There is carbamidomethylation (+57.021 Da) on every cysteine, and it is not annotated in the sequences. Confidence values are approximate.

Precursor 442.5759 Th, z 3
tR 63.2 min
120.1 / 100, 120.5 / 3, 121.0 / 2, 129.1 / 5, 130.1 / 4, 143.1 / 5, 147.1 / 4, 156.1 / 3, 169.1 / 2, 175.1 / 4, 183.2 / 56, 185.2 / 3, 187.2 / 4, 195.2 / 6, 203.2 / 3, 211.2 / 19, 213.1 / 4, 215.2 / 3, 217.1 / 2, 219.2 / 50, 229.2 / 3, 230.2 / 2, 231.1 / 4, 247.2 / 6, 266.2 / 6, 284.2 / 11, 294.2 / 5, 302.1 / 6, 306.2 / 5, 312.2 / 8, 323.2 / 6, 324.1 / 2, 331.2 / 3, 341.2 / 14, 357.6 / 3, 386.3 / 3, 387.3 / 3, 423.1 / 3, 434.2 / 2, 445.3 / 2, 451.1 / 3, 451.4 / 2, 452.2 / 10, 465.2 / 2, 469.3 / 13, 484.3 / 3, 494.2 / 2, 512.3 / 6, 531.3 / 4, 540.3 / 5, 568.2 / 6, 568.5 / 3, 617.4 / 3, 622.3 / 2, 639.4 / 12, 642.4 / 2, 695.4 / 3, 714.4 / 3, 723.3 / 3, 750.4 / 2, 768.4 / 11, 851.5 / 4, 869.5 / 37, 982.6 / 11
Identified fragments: 147.1 y1+ +K, 284.2 y2+ +H, 341.2 y3+ +G, 469.3 y4+ +Q, 568.5 y5+ +V, 639.4 y6+ +A, 768.4 y7+ +E, 869.5 y8+ +T, 982.6 y9+ +L, 247.2 b2+ +VF, 129.1 y1-H2O+, 266.2 y2-H2O+, 323.2 y3-H2O+, 452.2 y4-NH3+, 750.4 y7-H2O+, 219.2 a2+, 120.1 imm F
Best candidate: VFPLTEAVQGHK (0.99)
Modifications: none; Molecular formula: C61H96N16O17; Calculated monoisotopic mass: 1324.7139 Da; Mass error: -6.1 ppm; Matched intensity: 57%; Cleavages seen: 10 of 11; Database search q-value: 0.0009; Source protein: Enoyl reductase (ER) domain-containing protein (AB1Y20_014474, A0AB34IGV4); Position in protein: 608-619; Organism: Prymnesium parvum; Precursor neutral mass: 1324.706 Da

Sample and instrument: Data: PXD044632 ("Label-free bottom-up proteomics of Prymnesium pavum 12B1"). Sample species: Prymnesium parvum. The digestion used trypsin. Spectra from Orbitrap Fusion, fragmentation method HCD. MS2 resolution: low (0.5 m/z tolerance).